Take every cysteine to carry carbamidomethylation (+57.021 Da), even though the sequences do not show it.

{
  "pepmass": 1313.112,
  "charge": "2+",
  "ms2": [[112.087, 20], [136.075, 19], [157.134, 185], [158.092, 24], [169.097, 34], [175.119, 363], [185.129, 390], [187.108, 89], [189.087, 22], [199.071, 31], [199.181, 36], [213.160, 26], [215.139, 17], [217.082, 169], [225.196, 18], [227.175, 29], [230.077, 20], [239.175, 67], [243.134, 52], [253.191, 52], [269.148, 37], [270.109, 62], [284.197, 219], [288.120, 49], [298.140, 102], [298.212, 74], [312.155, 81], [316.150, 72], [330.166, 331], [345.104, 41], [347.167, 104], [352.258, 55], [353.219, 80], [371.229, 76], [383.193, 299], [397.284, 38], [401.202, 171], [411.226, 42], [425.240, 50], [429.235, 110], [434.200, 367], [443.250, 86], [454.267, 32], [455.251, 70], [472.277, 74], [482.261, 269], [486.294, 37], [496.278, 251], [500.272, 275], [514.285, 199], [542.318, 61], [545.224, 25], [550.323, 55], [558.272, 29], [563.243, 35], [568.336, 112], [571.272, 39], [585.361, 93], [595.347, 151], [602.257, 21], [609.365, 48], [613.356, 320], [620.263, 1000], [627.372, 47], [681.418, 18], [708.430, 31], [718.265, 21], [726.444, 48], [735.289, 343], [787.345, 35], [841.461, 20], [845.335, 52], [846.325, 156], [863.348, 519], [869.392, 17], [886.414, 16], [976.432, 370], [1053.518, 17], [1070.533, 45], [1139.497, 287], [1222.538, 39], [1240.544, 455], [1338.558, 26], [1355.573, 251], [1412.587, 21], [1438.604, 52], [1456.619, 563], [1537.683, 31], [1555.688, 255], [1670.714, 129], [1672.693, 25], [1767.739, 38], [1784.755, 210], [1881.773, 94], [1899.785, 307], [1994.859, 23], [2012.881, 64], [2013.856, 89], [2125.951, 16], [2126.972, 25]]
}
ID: ALVSELIDNDVTDTYIQDGESGDR - 99%
PTMs: none; Monoisotopic mass: 2624.2089 Da; Bond coverage: 21 of 23; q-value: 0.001; Source protein: SFRICE_011273 (SFRICE_011273, A0A2H1WG91); Position in protein: 22-45; Protein's organism: Spodoptera frugiperda; Precursor neutral mass: 2624.209 Da
Fragment annotation:
imm(R-17) 112.087
imm(Y) 136.075
a2 157.134
y1-17 158.092
internal VS-18 169.097
y1 175.119
b2 185.129
internal VS 187.108
internal SE-28 189.087
internal SE-18 199.071
internal LI-28 199.181
internal LV 213.160
internal EL-28 215.139
internal SE 217.082
internal LI 227.175
internal DN 230.077
internal EL 243.134
b3 284.197
internal VSE-18 298.140
internal SEL-18 312.155
internal VSE 316.150
internal SEL 330.166
internal DND 345.104
y3 347.167
b4-18 353.219
b4 371.229
internal LVSE 429.235
y4 434.200
internal SELI 443.250
a5 472.277
b5-18 482.261
b5 500.272
y5 563.243
a6 585.361
b6-18 595.347
y6-18 602.257
b6 613.356
y6 620.263
b7-18 708.430
y7-17 718.265
b7 726.444
y7 735.289
b8 841.461
y8-18 845.335
y8-17 846.325
y8 863.348
y9 976.432
b10-17 1053.518
b10 1070.533
y10 1139.497
y11-18 1222.538
y11 1240.544
y12 1355.573
y13-18 1438.604
y13 1456.619
y14-18 1537.683
y14 1555.688
y15 1670.714
y16-17 1767.739
y16 1784.755
y17-18 1881.773
y17 1899.785
y18-18 1994.859
y18 2012.881
y19 2125.951
y19 M+1 2126.972

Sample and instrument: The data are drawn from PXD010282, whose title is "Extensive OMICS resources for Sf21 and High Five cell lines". Organisms in this study: Spodoptera frugiperda and Trichoplusia ni. The sample: strain: Sf21; material: cells; extract: tryptic peptides, high pH reversed-phase prefractionated; method: MaxQuant Andromeda peak list, HCD FTMS. Peptides were generated by digestion with trypsin. Multiply charged fragments may be listed at their singly charged m/z, since the data were charge-deconvoluted.